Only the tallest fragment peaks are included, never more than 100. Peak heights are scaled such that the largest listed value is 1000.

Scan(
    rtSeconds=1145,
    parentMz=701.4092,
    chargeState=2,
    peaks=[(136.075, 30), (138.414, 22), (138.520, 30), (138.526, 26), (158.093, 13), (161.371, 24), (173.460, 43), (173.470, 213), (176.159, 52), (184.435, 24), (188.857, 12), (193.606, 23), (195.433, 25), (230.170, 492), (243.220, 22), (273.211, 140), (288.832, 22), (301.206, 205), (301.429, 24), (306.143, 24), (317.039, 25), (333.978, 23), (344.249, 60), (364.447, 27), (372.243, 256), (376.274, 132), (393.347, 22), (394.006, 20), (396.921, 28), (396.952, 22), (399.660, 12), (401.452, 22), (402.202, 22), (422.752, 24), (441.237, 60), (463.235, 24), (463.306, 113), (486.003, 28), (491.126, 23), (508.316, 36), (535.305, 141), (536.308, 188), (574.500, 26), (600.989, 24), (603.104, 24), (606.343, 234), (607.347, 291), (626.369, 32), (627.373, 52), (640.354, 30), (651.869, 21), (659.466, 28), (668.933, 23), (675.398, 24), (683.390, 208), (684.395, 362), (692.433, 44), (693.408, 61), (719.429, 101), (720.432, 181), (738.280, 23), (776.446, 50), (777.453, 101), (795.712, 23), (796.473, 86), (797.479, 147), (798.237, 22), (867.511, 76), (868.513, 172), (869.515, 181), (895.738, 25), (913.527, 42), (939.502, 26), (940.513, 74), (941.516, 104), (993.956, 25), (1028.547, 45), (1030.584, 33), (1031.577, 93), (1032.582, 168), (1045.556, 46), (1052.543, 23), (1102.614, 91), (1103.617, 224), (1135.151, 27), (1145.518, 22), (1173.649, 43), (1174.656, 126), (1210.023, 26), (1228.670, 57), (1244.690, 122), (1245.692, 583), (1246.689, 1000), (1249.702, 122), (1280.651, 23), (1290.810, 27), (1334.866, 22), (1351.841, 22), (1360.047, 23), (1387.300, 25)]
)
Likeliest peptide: [+229.1629]-AAYAIGYSK[+229.1629] (0.99)
Mods: a TMT 6/10/11-plex tag on the N-terminus and a TMT 6/10/11-plex tag on K9
Formula: C60[13C]8H106N12[15N]2O17
Matched intensity: 28%
Bonds covered: 8 of 8
Species: Chaetomium thermophilum
Observed mass: 1400.804 Da
Order not shown by the fragments: none
Fragment ions: 136.075: Imm-Y | 230.170: cleaved tag | 273.211: a1 | 301.206: b1 | 306.143: internal AYA | 344.249: a2 | 372.243: b2 | 376.274: y1 | 463.306: y2 | 535.305: b3 | 606.343: b4 | 626.369: y3 | 683.390: y4 | 719.429: b5 | 776.446: b6 | 796.473: y5 | 867.511: y6 | 939.502: b7

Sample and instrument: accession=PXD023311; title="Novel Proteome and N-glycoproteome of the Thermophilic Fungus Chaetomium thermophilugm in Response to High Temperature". The specimen is from Thermochaetoides thermophila. Sample details: strain: CGMCC 3.17990; material: mycelium; medium: CCM medium; time: 3 days growth; temperature: 30, 50 and 55 °C mixed in one TMT set; fraction: 3. Peptides were generated by digestion with trypsin. These are HCD spectra acquired on Q Exactive Plus.